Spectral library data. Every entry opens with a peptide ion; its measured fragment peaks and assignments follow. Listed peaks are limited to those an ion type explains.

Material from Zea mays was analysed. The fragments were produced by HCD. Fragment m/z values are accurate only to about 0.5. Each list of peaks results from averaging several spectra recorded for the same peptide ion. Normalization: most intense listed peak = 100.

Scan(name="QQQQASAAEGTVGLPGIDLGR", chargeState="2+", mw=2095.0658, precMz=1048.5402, peaks={
    175.00: (9, "y1"),
    240.07: (23, "b2-NH3"),
    257.09: (17, "b2"),
    345.26: (45, "y3"),
    368.13: (33, "b3-NH3"),
    385.20: (25, "b3"),
    460.17: (16, "y4"),
    567.35: (63, "b5-NH3"),
    710.45: (13, "y7-NH3"),
    727.40: (100, "y7"),
    728.27: (36, "y7 iso1"),
    796.34: (23, "b8-NH3"),
    797.30: (12, "b8-NH3 iso1"),
    897.57: (62, "y9"),
    898.58: (18, "y9 iso1"),
    996.67: (31, "y10"),
    997.70: (9, "y10 iso1"),
    1154.77: (29, "y12"),
    1283.80: (22, "y13"),
    1354.78: (23, "y14"),
    1355.65: (13, "y14 iso1")
})
Reliability: almost certain, 99%